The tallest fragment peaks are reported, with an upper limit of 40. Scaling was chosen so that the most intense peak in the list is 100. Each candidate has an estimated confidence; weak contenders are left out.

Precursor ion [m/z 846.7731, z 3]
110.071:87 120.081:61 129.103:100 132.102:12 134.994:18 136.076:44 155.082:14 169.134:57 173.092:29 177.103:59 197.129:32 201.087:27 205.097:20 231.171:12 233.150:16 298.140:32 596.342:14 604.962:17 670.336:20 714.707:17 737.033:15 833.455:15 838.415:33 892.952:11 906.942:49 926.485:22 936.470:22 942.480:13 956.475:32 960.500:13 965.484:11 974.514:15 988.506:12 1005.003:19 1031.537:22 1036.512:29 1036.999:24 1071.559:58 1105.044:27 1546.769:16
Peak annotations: 132.102 y(1); 231.171 y(2); 1546.769 y(13); 838.415 y(14)^2; 1071.559 y(19)^2; 201.087 b(2); 298.140 b(3); 1036.512 b(19)^2; 1105.044 b(20)^2; 173.092 a(2); 155.082 int(PG); 169.134 int(PV-CO); 197.129 int(PV); 596.342 int(PGIKAE); 110.071 Imm-H; 120.081 Imm-F; 136.076 Imm-Y
ID: AEPVPGIKAEPDESNARYFHVVI
Estimated probability: 0.90
Calculated monoisotopic mass: 2537.2914 Da
Mass error: +2.4 ppm
Share of listed intensity explained: 51%
Bonds covered: 9 of 22
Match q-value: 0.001
Neutral mass: 2537.297 Da
Stretches of unproven order: A1-E2, P5-A9, P11-F19

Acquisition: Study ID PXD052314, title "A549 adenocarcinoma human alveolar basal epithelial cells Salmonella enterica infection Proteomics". Species in the dataset: Escherichia coli and Homo sapiens. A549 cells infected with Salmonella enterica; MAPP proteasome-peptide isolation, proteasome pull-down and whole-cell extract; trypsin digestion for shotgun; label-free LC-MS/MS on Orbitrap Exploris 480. The sample: strain: A549; material: cells. The samples were not digested with a protease. Instrument: Orbitrap Exploris 480 (fragmentation by HCD).